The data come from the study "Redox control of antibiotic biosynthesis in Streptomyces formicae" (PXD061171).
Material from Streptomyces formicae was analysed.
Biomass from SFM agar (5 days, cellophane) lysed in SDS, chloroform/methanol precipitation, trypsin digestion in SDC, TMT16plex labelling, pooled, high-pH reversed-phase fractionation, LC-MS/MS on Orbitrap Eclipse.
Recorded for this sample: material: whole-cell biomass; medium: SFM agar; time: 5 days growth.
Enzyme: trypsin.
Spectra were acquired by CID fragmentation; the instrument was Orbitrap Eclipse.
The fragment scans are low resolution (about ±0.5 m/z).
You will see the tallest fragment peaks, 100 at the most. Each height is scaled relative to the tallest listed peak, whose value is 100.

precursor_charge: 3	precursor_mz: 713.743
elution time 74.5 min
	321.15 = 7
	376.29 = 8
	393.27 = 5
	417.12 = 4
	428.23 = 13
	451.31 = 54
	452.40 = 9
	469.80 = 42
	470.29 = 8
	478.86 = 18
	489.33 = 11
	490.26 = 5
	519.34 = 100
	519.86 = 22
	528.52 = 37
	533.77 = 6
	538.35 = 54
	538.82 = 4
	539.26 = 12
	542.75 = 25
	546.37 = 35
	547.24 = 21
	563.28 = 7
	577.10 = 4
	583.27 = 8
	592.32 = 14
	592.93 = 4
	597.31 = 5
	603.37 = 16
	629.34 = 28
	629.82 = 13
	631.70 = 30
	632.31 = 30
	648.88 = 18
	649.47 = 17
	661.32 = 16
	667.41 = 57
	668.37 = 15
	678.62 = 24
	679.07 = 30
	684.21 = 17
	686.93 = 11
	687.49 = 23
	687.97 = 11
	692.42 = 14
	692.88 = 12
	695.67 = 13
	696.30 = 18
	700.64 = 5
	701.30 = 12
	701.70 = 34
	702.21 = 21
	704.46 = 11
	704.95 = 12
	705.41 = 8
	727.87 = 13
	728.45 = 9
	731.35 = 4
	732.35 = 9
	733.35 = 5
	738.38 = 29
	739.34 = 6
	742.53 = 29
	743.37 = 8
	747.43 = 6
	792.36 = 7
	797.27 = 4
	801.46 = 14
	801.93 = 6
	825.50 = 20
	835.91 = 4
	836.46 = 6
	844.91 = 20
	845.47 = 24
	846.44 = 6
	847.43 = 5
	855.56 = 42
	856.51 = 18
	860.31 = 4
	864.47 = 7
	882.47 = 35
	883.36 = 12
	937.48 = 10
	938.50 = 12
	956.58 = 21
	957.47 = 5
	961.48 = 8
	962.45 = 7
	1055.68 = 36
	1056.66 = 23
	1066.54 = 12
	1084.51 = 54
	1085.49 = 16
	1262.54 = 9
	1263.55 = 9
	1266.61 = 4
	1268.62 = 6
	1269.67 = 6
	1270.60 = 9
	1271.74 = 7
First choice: (tmtpro)-AGIPVITVN(deam)SGSAESK(tmtpro)
Posterior probability: 0.95
PTMs: a TMTpro tag on the N-terminus, deamidation on N9 and a TMTpro tag on K16 | Chemical formula: C81[13C]14H161N19[15N]4O31 | Matched intensity: 57% | Source protein: Inositol transport system sugar-binding protein (KY5_6626, A0A291QJK5) | Species: Streptomyces formicae
What each peak is: b1 (376.29), y1 (451.31), y1 13C (452.40), b8-H2O^2 (519.34), b8^2 (528.52), y8-H2O^2 (533.77), y2 (538.35), y8^2 (542.75), b3 (546.37), y9-H2O^2 (583.27), y9^2 (592.32), b10^2 (629.34), b11-H2O^2 (648.88), y3 (667.41), y3 13C (668.37), b12-H2O^2 (692.42), b12^2 (701.70), b13-H2O^2 (727.87), y4 (738.38), y4 13C (739.34), b5 (742.53), b5 13C (743.37), b14^2 (801.46), y5 (825.50), b15-H2O^2 (835.91), b15^2 (844.91), b6 (855.56), b6 13C (856.51), y6-H2O (864.47), y6 (882.47), y6 13C (883.36), b7 (956.58), b7 13C (957.47), b8 (1055.68), b8 13C (1056.66), y8-H2O (1066.54), y8 (1084.51), y8 13C (1085.49), y10-H2O (1266.61)